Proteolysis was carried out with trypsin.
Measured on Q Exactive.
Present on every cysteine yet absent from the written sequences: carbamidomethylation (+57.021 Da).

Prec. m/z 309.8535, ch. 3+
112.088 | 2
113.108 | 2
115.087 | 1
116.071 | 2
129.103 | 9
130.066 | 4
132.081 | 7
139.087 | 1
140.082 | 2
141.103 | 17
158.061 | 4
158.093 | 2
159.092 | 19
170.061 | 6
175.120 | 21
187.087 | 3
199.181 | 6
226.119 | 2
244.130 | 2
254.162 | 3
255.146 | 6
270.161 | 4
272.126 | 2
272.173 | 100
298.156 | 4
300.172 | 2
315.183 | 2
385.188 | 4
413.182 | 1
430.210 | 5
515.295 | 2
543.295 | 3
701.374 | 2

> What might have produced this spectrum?
LLWKDPR
Match confidence: confident, 98%
Next best: none found

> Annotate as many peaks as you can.
112.088 = immonium R-NH3; 158.093 = y1-NH3+; 159.092 = immonium W; 175.120 = y1+; 199.181 = a2+; 244.130 = internal-KD; 254.162 = y2-H2O+; 255.146 = y2-NH3+; 272.173 = y2+; 300.172 = internal-LW; 315.183 = internal-WK; 430.210 = internal-WKD; 515.295 = y4+; 543.295 = internal-LWKD; 701.374 = y5+

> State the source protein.
Cartilage oligomeric matrix protein (COMP, P49747), residues 666 to 672.

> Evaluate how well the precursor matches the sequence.
With a calculated m/z of 309.8519, the error comes to +5.3 ppm.